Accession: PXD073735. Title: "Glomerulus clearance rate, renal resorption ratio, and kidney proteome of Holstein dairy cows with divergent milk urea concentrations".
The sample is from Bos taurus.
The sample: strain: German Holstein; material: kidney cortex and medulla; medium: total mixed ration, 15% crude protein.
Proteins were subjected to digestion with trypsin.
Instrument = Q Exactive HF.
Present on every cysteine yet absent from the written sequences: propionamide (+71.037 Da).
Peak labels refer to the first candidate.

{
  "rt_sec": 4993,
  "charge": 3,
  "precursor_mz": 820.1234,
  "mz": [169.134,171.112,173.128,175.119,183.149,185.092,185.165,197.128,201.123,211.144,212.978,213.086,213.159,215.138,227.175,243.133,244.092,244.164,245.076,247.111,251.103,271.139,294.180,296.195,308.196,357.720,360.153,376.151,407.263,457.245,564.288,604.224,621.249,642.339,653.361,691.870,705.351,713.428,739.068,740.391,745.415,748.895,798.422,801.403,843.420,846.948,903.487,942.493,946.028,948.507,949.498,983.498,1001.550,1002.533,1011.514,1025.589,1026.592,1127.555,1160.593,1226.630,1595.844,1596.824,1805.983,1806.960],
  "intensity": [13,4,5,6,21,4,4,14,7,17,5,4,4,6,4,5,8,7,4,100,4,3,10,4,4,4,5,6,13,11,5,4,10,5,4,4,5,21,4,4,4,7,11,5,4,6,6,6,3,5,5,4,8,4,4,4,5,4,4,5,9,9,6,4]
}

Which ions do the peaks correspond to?
mz,ion
247.111,y2 +PM
457.245,y4 +PL
653.361,y6 +PV
843.420,b7
942.493,b8 +V
1127.555,b10 +GQ
564.288,b10 2+
1226.630,b11 +V
642.339,b12 2+ +G
691.870,b13 2+ +V
748.895,b14 2+ +N
1595.844,b15 +V
798.422,b15 2+
846.948,b16 2+ +P
1805.983,b17 +I
903.487,b17 2+
1001.550,b19 2+ +PV
740.391,b14-NH3 2+
183.149,internal PI-CO
185.165,internal LV-CO
197.128,internal VP
211.144,internal PI
213.159,internal LV
251.103,internal YS
271.139,internal GVN
294.180,internal PVP
308.196,internal PIP
407.263,internal VPIP

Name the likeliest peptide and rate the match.
1) KYSHLVDVGQVGVNVPIPVPLPM (99%)

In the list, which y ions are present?
y2, y4 and y6.